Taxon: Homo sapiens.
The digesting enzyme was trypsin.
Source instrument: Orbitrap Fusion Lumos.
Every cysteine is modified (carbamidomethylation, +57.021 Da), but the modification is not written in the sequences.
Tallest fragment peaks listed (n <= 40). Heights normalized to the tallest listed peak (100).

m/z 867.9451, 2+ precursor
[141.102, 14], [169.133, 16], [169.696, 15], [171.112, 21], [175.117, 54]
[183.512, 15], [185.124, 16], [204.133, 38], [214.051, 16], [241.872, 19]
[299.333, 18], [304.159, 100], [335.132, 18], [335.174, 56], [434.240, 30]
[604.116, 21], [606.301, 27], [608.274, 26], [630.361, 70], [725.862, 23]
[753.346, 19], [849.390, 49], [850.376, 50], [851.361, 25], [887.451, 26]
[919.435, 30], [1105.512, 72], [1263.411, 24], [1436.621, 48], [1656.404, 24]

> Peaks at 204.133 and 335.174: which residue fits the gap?
The spacing of 131.041 matches methionine (M), whose residue mass is 131.040.

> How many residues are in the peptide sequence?
The peptide has 17 residues.

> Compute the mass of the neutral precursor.
The value is 1733.876 Da, the product of (m/z − 1.00728) and 2.

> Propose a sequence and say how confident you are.
VANPSHLEAADPVVMGK, probability 99%

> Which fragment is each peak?
1105.512: b11, 630.361: y6, 335.174: y3, 204.133: y2, 434.240: y4, 606.301: b6, 887.451: y9, 725.862: y14²⁺, 171.112: b2

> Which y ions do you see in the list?
y2, y3, y4, y6, y9 and y14.

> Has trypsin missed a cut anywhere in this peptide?
None.

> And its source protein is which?
2-oxoglutarate dehydrogenase complex component E1 (OGDH, Q02218), residues 371 to 387.